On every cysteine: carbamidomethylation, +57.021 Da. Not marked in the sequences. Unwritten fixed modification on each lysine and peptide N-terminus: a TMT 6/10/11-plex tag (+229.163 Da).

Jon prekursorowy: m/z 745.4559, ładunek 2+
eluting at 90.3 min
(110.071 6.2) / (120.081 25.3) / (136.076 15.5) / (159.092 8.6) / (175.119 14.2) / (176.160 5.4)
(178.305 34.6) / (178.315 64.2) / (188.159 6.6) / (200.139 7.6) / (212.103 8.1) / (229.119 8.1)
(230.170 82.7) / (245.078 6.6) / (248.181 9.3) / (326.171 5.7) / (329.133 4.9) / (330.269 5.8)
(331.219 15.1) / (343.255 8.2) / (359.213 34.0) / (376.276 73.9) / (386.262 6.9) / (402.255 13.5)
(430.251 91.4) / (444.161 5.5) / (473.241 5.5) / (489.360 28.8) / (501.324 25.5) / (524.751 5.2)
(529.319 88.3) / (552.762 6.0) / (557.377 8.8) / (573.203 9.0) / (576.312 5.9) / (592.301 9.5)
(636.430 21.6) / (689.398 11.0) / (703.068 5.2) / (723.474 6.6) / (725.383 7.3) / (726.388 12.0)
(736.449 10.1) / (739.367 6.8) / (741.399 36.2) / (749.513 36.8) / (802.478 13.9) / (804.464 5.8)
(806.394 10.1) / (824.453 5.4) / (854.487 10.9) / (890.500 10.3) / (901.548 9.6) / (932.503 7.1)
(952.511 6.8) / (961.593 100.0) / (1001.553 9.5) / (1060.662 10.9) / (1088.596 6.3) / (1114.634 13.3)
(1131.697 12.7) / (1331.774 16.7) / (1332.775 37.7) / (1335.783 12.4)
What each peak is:
m/z 961.593: y6
m/z 430.251: b2
m/z 529.319: b3
m/z 230.170: cleaved tag
m/z 376.276: y1
m/z 749.513: y4
m/z 741.399: b5
m/z 359.213: b1
m/z 489.360: y2
m/z 501.324: a3
m/z 120.081: immonium F
m/z 636.430: y3
m/z 331.219: a1
m/z 402.255: a2
m/z 1114.634: b8
m/z 1131.697: y8
m/z 854.487: b6
m/z 1060.662: y7
m/z 736.449: precursor-H2O^2
m/z 1001.553: b7
m/z 229.119: internal DI
m/z 326.171: internal PDI
m/z 473.241: internal PDIF
First choice: EAVPDIFLK
Probability: 99%
Mods: only the fixed ones; Elemental formula: C65[13C]8H118N12[15N]2O18; Monoisotopic mass: 1488.8958 Da; Bonds covered: 7 of 8; Order not shown by the fragments: P4-D5

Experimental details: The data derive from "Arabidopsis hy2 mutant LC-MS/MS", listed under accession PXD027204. Derived from Arabidopsis thaliana. Proteins were digested with trypsin. Measured on Orbitrap Fusion Lumos (HCD).